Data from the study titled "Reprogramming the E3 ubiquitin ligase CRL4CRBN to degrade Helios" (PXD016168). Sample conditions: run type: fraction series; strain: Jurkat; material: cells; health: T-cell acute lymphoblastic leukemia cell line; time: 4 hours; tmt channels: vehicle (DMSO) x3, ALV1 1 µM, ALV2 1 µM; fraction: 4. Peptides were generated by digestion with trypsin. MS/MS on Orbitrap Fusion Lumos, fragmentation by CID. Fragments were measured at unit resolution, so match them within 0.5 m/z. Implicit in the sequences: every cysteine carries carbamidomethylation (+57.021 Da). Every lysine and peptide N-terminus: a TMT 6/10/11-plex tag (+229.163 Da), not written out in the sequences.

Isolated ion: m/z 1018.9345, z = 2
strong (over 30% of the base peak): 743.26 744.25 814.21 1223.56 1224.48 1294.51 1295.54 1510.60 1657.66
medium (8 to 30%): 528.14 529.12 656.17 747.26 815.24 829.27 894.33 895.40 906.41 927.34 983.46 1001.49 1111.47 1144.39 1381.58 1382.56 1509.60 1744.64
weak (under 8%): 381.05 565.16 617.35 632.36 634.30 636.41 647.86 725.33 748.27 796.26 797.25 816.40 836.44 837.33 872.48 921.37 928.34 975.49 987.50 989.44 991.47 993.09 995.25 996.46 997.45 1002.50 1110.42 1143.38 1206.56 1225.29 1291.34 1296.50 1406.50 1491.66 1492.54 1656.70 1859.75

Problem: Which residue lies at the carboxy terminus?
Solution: C = cysteine.

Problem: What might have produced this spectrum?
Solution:
#1 SGEEDFESLASQFSDC | firm, 99%

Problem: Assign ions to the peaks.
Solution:
ion	m/z
y3	381.05
y4	528.14
y4 13C	529.12
b4	632.36
y5	656.17
y6-H2O	725.33
y6	743.26
b5	747.26
y7-H2O	796.26
y7-NH3	797.25
y7	814.21
y7 13C	815.24
b6	894.33
y8	927.34
y8 13C	928.34
y9-H2O	996.46
b8	1110.42
y10	1143.38
b9	1223.56
b10	1294.51
b11	1381.58
b12-H2O	1491.66
b12-NH3	1492.54
b12	1509.60
b13	1656.70